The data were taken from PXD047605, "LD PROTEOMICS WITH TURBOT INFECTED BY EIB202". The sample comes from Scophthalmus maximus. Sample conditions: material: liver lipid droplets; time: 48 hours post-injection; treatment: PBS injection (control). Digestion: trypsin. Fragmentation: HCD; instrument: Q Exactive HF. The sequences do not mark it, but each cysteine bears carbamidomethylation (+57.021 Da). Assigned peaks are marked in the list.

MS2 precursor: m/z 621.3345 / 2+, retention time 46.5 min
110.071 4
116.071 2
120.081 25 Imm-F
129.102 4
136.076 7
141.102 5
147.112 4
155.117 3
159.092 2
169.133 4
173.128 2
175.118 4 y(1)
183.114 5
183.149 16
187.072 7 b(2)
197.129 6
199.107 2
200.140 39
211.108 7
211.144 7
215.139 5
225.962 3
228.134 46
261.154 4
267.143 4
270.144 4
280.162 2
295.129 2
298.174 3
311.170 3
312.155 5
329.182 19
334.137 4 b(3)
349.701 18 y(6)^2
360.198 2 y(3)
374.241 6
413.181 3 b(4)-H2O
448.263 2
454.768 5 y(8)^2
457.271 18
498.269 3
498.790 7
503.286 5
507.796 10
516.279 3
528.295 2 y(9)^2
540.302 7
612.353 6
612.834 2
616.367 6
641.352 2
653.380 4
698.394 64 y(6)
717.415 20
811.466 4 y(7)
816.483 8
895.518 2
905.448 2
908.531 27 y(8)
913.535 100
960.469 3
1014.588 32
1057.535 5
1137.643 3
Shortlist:
#1 EGFPIPQIQGR [0.99]
PTMs: none
Error: -1.6 ppm
Cleavages seen: 6 of 10
Residues whose order the peaks leave open: E1-G2, P6-I8, Q9-G10
Further peaks fit a co-eluting peptide: NLTPVTLELGGK (2+, m/z 621.36): 147.112: y(1); 228.134: b(2); 261.154: y(3); 329.182: b(3); 374.241: y(4); 616.367: y(6); 717.415: y(7); 816.483: y(8); 913.535: y(9)